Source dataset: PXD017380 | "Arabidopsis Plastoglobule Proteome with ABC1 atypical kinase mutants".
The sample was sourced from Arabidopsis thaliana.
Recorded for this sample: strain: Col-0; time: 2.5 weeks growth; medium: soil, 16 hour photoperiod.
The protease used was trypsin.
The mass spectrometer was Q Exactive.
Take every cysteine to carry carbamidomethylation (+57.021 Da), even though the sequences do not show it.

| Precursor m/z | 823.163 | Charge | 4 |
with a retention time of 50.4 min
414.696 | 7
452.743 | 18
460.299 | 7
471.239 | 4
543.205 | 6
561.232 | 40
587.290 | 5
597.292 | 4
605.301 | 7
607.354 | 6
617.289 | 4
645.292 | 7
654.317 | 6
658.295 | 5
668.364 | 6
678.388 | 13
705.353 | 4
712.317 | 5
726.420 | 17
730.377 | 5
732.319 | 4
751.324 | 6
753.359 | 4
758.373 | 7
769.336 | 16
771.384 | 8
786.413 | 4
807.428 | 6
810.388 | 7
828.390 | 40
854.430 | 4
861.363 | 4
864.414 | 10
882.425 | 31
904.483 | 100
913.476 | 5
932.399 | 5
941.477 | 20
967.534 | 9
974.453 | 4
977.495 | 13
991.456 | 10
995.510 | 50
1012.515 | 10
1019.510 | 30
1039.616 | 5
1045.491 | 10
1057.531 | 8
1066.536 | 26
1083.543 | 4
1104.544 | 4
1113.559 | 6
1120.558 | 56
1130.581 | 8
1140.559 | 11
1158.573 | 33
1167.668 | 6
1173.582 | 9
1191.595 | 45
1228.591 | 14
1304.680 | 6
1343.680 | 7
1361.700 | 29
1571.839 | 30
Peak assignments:
y5: 607.354
y6: 678.388
y7: 807.428
y8: 904.483
y8++: 452.743
y9: 1019.510
y10: 1120.558
y11: 1191.595
y12: 1304.680
y13: 1361.700
y15: 1571.839
y21++: 1066.536
b7: 654.317
b8: 769.336
b9: 882.425
b10: 995.510
b11: 1158.573
y11-H2O: 1173.582
y11-H2O++: 587.290
y13-H2O: 1343.680
y21-H2O++: 1057.531
b8-H2O: 751.324
b9-H2O: 864.414
b10-H2O: 977.495
b11-H2O: 1140.559
a9: 854.430
a11: 1130.581
internal PGGSFD: 561.232
internal PLGEAE: 597.292
internal PEAFAE: 645.292
Best hit: GPLGEAEDLLYPGGSFDPLGLATDPEAFAELK
Match probability: 90%
Runners-up: none
PTMs: none; Molecular formula: C150H225N33O50; Theoretical neutral mass: 3288.6078 Da; Intensity explained: 70%; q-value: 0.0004; Order not fixed by the main ion series: G1-E7, P12-D17, P18-L19, F28-K32